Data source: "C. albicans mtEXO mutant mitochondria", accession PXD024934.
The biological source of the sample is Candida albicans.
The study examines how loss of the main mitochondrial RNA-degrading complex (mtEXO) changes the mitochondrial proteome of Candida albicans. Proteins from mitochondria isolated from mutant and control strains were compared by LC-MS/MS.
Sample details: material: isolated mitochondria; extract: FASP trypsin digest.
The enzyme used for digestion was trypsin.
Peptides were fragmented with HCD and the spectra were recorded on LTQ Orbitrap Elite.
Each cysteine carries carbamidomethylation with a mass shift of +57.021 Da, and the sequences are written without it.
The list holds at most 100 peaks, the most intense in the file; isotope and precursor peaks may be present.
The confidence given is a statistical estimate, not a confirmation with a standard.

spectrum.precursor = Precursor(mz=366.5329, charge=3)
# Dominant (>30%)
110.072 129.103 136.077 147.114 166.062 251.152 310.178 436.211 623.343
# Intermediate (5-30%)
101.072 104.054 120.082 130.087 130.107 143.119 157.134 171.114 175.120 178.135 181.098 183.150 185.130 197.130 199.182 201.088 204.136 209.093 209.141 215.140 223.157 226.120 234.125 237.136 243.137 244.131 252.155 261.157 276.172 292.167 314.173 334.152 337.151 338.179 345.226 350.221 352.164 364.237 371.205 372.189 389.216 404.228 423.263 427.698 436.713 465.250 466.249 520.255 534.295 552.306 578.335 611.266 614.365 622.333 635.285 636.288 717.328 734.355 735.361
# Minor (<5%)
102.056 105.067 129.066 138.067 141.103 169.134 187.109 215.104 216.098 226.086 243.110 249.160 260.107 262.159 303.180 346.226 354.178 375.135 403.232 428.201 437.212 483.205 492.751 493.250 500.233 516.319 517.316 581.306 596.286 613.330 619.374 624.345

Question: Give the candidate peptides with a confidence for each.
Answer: IIHVDMQNK - secure, 99%

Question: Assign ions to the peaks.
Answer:
y(1)-H2O: 129.103
imm. H: 110.072
y(1): 147.114
y(7)(2+): 436.211
y(1)-NH3: 130.087
y(6): 734.355
y(2): 261.157
imm. M: 104.054
y(5): 635.285
HVD internal: 352.164
y(7)(2+) iso1: 436.713
y(3)-NH3: 372.189
b(3): 364.237
IHVD internal: 465.250
imm. Q: 101.072
y(4): 520.255
IHV internal: 350.221
y(6) iso1: 735.361
b(5): 578.335
y(2)-NH3: 244.131
y(3)-H2O: 371.205
a(2): 199.182
IHVD internal iso1: 466.249
y(1)-H2O iso1: 130.107
y(5) iso1: 636.288
y(7)-NH3(2+): 427.698
y(6)-NH3: 717.328
y(3): 389.216
y(7)(2+) iso2: 437.212
y(8)(2+): 492.751
HVDM internal: 483.205
y(2) iso1: 262.159
DMQ internal: 375.135
y(7)-NH3(2+) iso1: 428.201
y(8)(2+) iso1: 493.250

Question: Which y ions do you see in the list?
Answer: y1, y2, y3, y4, y5, y6, y7 and y8.